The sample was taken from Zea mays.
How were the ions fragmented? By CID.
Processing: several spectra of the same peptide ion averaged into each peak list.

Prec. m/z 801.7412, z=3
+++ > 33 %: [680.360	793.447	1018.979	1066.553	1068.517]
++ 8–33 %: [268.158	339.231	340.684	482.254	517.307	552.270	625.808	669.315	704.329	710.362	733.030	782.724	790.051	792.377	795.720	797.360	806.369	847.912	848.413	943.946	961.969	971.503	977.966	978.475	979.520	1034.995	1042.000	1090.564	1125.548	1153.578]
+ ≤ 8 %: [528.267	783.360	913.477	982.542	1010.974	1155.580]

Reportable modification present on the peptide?
No modifications to list.

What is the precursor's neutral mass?
(m/z − 1.00728) × 3 = 2402.202 Da.

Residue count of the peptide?
20 residues long.

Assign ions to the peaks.
268.16 [b3+], 340.68 [y5++], 482.25 [b5+], 517.31 [y4+], 552.27 [b10++], 625.81 [b11++], 669.32 [b12++], 680.36 [y5+], 704.33 [b13-NH3++], 710.36 [b7+], 782.72 [y19+++], 793.45 [y6+], 795.72 [precursor-H2O+++], 797.36 [b14-NH3++], 943.95 [b16++], 979.52 [y7+], 1018.98 [y16++], 1066.55 [y8+], 1068.52 [y17++], 1153.58 [y9+]

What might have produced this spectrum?
GPLVDEVHQQFSSWIYQITR [high]